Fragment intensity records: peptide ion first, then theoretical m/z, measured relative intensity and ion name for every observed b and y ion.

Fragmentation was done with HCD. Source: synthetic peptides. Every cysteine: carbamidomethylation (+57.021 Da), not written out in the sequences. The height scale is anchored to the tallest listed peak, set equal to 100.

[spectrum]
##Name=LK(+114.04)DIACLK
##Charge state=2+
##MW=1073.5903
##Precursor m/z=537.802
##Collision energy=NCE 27
Product m/z;rel_int;assignment
147.113;11;y1+
260.197;7;y2+
356.229;14;b2+
408.208;1;b6++
420.228;10;y3+
471.256;11;b3+
481.260;32;y7++
491.265;17;y4+
584.340;4;b4+
604.349;15;y5+
655.377;6;b5+
719.376;100;y6+
815.408;11;b6+
928.492;7;b7+
961.514;18;y7+

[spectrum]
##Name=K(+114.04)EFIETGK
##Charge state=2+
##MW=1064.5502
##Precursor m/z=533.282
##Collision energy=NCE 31
Product m/z;rel_int;assignment
147.113;12;y1+
204.134;29;y2+
305.182;50;y3+
372.188;19;b2+
434.225;35;y4+
519.256;14;b3+
547.309;28;y5+
632.340;9;b4+
694.377;100;y6+
761.383;9;b5+
823.420;43;y7+
862.430;6;b6+
919.452;3;b7+

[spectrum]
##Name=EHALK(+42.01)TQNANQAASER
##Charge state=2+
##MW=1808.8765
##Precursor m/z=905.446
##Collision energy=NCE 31
Product m/z;rel_int;assignment
175.119;15;y1+
267.109;74;b2+
338.146;82;b3+
391.194;8;y3+
451.230;25;b4+
462.231;17;y4+
533.268;6;y5+
621.336;32;b5+
661.326;7;y6+
775.369;14;y7+
840.924;15;y15++
846.406;24;y8+
960.449;23;y9+
1088.508;40;y10+
1189.556;100;y11+
1359.661;58;y12+
1472.745;36;y13+
1543.782;46;y14+

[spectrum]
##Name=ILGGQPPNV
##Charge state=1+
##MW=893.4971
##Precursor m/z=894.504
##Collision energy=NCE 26
Product m/z;rel_int;assignment
329.182;2;y3+
426.235;100;y4+
469.277;3;b5+
566.330;4;b6+
668.336;2;y7+
777.425;2;b8+

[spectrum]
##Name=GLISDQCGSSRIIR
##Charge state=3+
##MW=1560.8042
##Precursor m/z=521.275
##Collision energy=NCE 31
Product m/z;rel_int;assignment
171.113;6;b2+
175.119;5;y1+
284.197;2;b3+
394.741;1;y7++
474.756;3;y8++
538.785;23;y9++
596.299;18;y10++
639.815;100;y11++
696.357;43;y12++

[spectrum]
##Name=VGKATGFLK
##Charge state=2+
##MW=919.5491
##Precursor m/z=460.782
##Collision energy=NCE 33
Product m/z;rel_int;assignment
147.113;43;y1+
157.097;7;b2+
260.197;21;y2+
285.192;4;b3+
356.229;11;b4+
382.737;23;y7++
407.265;5;y3+
411.248;50;y8++
457.277;2;b5+
464.287;16;y4+
514.298;4;b6+
565.334;35;y5+
636.372;100;y6+
661.367;16;b7+
764.466;15;y7+
774.451;6;b8+
821.488;50;y8+

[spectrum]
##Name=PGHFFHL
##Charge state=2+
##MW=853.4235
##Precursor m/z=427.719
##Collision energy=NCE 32
Product m/z;rel_int;assignment
132.102;32;y1+
155.081;19;b2+
269.161;100;y2+
292.140;38;b3+
350.682;54;y5++
362.172;24;b6++
379.193;29;y6++
416.229;32;y3+
439.209;35;b4+
563.298;35;y4+
586.277;30;b5+
700.357;13;y5+
723.336;15;b6+
757.378;36;y6+

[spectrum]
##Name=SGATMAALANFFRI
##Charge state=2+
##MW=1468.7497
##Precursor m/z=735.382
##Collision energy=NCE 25
Product m/z;rel_int;assignment
132.102;3;y1+
288.203;25;y2+
435.271;30;y3+
448.186;23;b5+
519.223;24;b6+
582.340;31;y4+
590.260;35;b7+
669.835;26;b13++
696.383;60;y5+
767.420;100;y6+
774.381;14;b9+
880.504;90;y7+
888.424;5;b10+
951.541;92;y8+
1022.578;81;y9+
1035.493;6;b11+

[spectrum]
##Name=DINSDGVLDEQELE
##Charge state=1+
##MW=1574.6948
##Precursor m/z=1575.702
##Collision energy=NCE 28
Product m/z;rel_int;assignment
343.161;11;b3+
602.242;23;b6+
701.310;100;b7+
814.394;29;b8+
875.399;15;y7+
929.421;15;b9+
1031.489;12;y9+
1058.464;16;b10+
1186.522;14;b11+
1315.565;27;b12+

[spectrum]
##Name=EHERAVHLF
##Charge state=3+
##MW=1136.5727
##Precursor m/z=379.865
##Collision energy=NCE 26
Product m/z;rel_int;assignment
166.086;96;y1+
267.109;9;b2+
279.170;30;y2+
312.148;1;b5++
361.683;7;b6++
371.722;10;y6++
396.151;1;b3+
430.212;100;b7++
436.243;37;y7++
486.754;51;b8++
504.772;18;y8++
586.335;1;y5+
623.290;3;b5+
722.358;49;b6+
859.417;13;b7+

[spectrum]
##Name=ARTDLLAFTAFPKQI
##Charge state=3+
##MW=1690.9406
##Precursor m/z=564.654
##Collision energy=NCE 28
Product m/z;rel_int;assignment
132.102;16;y1+
243.158;3;y4++
260.160;15;y2+
316.692;9;y5++
335.698;8;b6++
371.216;20;b7++
388.255;11;y3+
402.734;4;y7++
444.220;7;b4+
444.751;12;b8++
476.269;4;y8++
485.308;96;y4+
495.274;23;b9++
530.793;2;b10++
557.304;35;b5+
604.327;2;b11++
632.377;49;y5+
670.388;47;b6+
703.414;31;y6+
741.425;100;b7+
780.930;19;b14++
804.461;23;y7+
888.494;27;b8+
951.530;8;y8+
989.541;4;b9+
1022.567;3;y9+
1060.579;13;b10+
1207.647;8;b11+
1432.795;1;b13+

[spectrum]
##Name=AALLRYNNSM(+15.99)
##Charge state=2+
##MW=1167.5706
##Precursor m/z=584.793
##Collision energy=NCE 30
Product m/z;rel_int;assignment
143.081;30;b2+
166.053;100;y1+
253.085;70;y2+
256.166;39;b3+
367.128;13;y3+
369.250;3;b4+
401.732;1;b7++
458.754;7;b8++
481.171;4;y4+
502.270;5;b9++
513.755;7;y8++
525.351;34;b5+
549.274;1;y9++
644.234;6;y5+
688.414;15;b6+
800.336;33;y6+
802.457;35;b7+
913.420;40;y7+
916.500;64;b8+
1003.532;46;b9+
1026.504;22;y8+
1097.541;2;y9+

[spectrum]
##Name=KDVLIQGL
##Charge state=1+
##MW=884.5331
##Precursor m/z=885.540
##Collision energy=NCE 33
Product m/z;rel_int;assignment
132.102;3;y1+
244.129;49;b2+
317.182;19;y3+
343.198;40;b3+
430.266;5;y4+
456.282;100;b4+
543.350;4;y5+
569.366;98;b5+
642.419;2;y6+
697.424;32;b6+
754.446;12;b7+